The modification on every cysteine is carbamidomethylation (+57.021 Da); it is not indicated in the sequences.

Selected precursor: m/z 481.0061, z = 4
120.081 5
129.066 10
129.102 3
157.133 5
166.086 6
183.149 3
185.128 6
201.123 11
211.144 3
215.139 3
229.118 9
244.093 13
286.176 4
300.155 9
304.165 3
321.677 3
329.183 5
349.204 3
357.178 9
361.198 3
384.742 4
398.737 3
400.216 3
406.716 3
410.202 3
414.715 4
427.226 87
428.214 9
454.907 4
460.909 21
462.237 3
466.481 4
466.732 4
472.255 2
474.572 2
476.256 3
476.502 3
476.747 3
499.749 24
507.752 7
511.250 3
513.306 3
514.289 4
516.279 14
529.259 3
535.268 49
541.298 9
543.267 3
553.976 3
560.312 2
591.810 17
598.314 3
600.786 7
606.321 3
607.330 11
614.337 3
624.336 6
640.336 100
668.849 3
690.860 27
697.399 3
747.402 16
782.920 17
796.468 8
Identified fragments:
361.198	y2
406.716	y6^2+
499.749	y8^2+
535.268	y9^2+
591.810	y10^2+
640.336	y11^2+
427.226	y11^3+
690.860	y12^2+
460.909	y12^3+
747.402	y13^2+
782.920	y14^2+
598.314	y16^3+
129.066	b2
244.093	b3
357.178	b4
428.214	b5
541.298	b6
462.237	y7-18^2+
410.202	b5-18
624.336	b7-18
329.183	a4
400.216	a5
513.306	a6
476.502	p-18^4+
476.747	p-17^4+
157.133	int LA-28
183.149	int PL-28
185.128	int LA
201.123	int DL-28
211.144	int PL
215.139	int LT
229.118	int DL
286.176	int ALT
300.155	int ADL
Best match: GADLALTPLAGEGHTRWR
Reliability: 99%
PTMs: none; Mass error: -0.7 ppm; Matched intensity: 79%; Measured neutral mass: 1919.995 Da

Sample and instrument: Conditions of this sample: run type: standard. Peptide fragmentation: HCD. Material: synthetic peptides.